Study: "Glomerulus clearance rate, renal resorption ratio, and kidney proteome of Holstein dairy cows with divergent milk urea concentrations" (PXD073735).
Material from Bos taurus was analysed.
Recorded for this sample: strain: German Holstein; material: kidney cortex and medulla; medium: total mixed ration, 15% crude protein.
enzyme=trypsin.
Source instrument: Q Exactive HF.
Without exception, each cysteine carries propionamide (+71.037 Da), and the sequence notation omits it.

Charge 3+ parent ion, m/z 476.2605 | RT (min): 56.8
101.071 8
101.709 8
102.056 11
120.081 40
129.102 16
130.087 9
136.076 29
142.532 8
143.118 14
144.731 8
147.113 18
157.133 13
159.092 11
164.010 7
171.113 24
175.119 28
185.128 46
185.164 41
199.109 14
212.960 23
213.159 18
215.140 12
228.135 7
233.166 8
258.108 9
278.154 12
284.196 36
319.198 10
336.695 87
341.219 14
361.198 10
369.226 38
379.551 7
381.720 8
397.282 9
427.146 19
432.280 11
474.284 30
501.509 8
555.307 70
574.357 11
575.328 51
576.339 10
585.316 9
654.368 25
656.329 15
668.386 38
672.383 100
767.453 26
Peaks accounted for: y1 +R at 175.119, y2 +W at 361.198, y3 +L at 474.284, y4 +T at 575.328, y5 +P at 672.383, y5(2+) at 336.695, b2 +IV at 213.159, b3 +Q at 341.219, b6 +EEG at 656.329, y5-H2O at 654.368, a2 at 185.164, immonium Q at 101.071, immonium E at 102.056, immonium W at 159.092
Top hit: IVQEEGVPTLWR
Chance of being right: 99%
Monoisotopic mass: 1425.7616 Da | Error: -1.4 ppm | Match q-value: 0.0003 | Protein match: Mitochondrial 2-oxoglutarate/malate carrier protein (SLC25A11, P22292) | Taxon: Bos taurus | Residues the ladder does not order: I1-V2, E4-G6
Apparently also in the isolation window: LAVIWPPR (2+), giving b2 at 185.128, b3 at 284.196, y3 at 369.226, b4 at 397.282, y4 at 555.307, y5 at 668.386, y6 at 767.453